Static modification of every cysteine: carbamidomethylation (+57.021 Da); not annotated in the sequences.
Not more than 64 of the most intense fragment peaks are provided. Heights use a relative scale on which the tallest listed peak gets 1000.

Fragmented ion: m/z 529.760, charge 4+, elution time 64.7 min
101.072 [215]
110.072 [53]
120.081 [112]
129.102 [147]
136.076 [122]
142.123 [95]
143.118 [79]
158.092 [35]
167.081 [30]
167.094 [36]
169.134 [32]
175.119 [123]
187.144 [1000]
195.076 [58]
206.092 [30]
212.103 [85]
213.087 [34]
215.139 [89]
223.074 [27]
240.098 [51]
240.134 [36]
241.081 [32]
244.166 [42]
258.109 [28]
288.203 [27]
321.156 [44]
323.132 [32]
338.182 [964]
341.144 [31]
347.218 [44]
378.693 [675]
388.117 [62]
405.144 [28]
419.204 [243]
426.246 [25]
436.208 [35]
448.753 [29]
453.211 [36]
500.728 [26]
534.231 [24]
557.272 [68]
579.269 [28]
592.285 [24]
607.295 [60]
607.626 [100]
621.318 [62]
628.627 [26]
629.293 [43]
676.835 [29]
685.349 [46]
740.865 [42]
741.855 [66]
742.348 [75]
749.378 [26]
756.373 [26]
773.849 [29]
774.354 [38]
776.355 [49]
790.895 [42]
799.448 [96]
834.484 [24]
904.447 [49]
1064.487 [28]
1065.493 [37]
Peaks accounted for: 101.072 (imm Q) | 120.081 (imm F) | 136.076 (imm Y) | 158.092 (y1-NH3) | 175.119 (y1) | 187.144 (a2) | 215.139 (b2) | 240.098 (internal QE-H2O) | 258.109 (internal QE) | 321.156 (y2-NH3) | 338.182 (y2) | 378.693 (y5++) | 405.144 (internal QEM[+15.9949]) | 419.204 (internal DFR) | 436.208 (y6++) | 453.211 (y3) | 500.728 (y7++) | 534.231 (internal DFRD) | 557.272 (y8++) | 592.285 (y4-NH3) | 621.318 (y9++) | 676.835 (y10-NH3++) | 685.349 (y10++) | 740.865 (y11-NH3++) | 749.378 (y11++) | 756.373 (y5)
Candidates, best first:
* TIQEM[+15.9949]QQKLEDFRDYR - high, 99%
Formula: C90H142N26O31S | Calculated monoisotopic mass: 2115.0055 Da | Matched intensity: 69% | Backbone bonds with an ion: 11 of 15 | Source protein: Alpha-actinin-4 (ACTN4, O43707) | Location: 324-339 | Protein's organism: Homo sapiens | Stretches of unproven order: T1-I2, Q3-M5, F12-R13

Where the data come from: Sampled organism(s): Homo sapiens. Conditions of this sample: material: primary fibroblasts; treatment: untreated control; extract: cytoplasmic fraction; method: LC-MS/MS data-dependent, Q Exactive, label-free. The enzyme used for digestion was trypsin. Note that fragmentation was by HCD.